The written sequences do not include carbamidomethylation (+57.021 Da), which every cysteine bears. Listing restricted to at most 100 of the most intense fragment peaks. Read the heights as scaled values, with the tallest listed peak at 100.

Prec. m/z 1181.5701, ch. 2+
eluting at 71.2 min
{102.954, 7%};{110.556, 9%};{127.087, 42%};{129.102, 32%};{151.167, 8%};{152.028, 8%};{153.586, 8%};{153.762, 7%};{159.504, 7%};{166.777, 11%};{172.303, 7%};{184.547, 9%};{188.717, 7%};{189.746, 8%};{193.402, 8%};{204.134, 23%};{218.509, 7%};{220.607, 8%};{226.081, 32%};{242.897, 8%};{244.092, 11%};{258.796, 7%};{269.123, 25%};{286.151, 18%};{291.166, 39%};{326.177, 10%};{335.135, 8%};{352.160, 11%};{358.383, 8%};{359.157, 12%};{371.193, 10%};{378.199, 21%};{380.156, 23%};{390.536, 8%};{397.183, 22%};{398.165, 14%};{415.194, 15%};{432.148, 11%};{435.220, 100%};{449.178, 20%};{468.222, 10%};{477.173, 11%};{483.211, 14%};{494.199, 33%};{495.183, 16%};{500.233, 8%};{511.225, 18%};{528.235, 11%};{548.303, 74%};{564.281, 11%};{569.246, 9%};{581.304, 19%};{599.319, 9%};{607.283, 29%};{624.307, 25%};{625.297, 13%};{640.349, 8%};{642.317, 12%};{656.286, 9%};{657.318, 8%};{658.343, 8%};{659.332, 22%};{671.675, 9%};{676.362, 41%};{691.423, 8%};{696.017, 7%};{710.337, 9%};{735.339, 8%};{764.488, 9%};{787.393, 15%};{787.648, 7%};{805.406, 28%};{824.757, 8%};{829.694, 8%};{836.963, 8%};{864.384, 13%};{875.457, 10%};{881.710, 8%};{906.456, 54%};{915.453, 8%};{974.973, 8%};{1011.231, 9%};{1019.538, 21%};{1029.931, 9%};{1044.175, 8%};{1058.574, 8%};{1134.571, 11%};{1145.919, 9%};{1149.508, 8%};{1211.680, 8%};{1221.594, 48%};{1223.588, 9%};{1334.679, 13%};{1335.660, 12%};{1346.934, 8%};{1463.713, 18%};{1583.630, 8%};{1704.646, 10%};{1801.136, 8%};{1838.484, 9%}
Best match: ENK[Carbamyl]NLQEEISDLTEQLGSSGK
Conf.: 0.90
Next best: [Carbamyl]-ENKNLQEEISDLTEQLGSSGK 0.10
The peaks do not settle the modification site.
Molecular formula: C96H160N28O41
Monoisotopic mass: 2361.1296 Da
Matched intensity: 50%
Cleavages seen: 16 of 20
Source protein: Myosin-7 (MYH7, P12883)
Location: 1501-1521
Measured neutral mass: 2361.126 Da
Fragment assignments under the best match: 435.220 y5, 548.303 y6, 906.456 y9, 1221.594 y12, 676.362 y7, 291.166 y3, 226.081 b2-18, 129.102 y1-18, 805.406 y8, 624.307 b5-18, 204.134 y2, 659.332 y7-17, 397.183 b3-18, 1019.538 y10, 378.199 y4, 1463.713 y14, 511.225 b4-18, 286.151 internal NK[Carbamyl], 415.194 b3, 787.393 y8-18, 398.165 b3-17, 625.297 b5-17, 1334.679 y13, 359.157 internal TEQ, 642.317 b5, 1134.571 y11, 244.092 b2, 371.193 internal LQE, 500.233 internal LQEE

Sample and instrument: Origin (species): Homo sapiens. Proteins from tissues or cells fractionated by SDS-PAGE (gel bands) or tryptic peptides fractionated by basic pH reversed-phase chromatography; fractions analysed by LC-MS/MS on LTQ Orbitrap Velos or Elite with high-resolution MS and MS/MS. Sample details: clinical group: histologically normal; time: adult; material: esophagus; extract: SDS-PAGE gel protein fractionation; method: gel fractionation, LTQ Orbitrap Velos; fraction: 24. Digested with trypsin. Peptide fragmentation: HCD.